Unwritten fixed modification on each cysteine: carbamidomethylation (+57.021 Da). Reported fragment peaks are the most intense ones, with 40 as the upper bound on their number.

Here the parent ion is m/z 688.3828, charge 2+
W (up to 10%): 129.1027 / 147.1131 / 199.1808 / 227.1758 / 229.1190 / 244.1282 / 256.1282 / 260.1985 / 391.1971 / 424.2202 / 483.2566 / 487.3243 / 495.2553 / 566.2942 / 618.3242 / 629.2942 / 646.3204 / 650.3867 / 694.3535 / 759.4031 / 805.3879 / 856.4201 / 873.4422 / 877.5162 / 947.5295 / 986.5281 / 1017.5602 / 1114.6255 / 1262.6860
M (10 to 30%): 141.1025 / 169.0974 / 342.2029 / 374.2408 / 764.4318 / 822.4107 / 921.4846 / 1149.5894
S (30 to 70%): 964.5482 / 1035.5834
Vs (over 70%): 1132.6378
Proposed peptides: {"SGVPASLNYINLK": "99%"}
Modifications: none
Formula: C62H102N16O19
Theoretical neutral mass: 1374.7507 Da
Precursor mass error: +0.2 ppm
Matched intensity: 72%
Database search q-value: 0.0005
Labelled peaks:
- y10, 1132.6378
- y8, 964.5482
- y9, 1035.5834
- y6, 764.4318
- internal PA, 169.0974
- internal PA-CO, 141.1025
- y3, 374.2408
- y7, 877.5162
- internal PAS, 256.1282
- y10-H2O, 1114.6255
- internal PASLNY, 646.3204
- y5, 650.3867
- y4, 487.3243
- b3, 244.1282
- y1, 147.1131
- internal LNY, 391.1971
- y8-NH3, 947.5295
- y2, 260.1985
- internal PASLN, 483.2566
- y1-H2O, 129.1027

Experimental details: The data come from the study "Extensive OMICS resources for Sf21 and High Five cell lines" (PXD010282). The study covers Spodoptera frugiperda and Trichoplusia ni. Sample details: strain: High Five; material: cells; extract: tryptic peptides, high pH reversed-phase prefractionated; method: MaxQuant Andromeda peak list, HCD FTMS. The enzyme used for digestion was trypsin. Processing: isotope clusters collapsed and converted to charge 1; other peaks left as measured.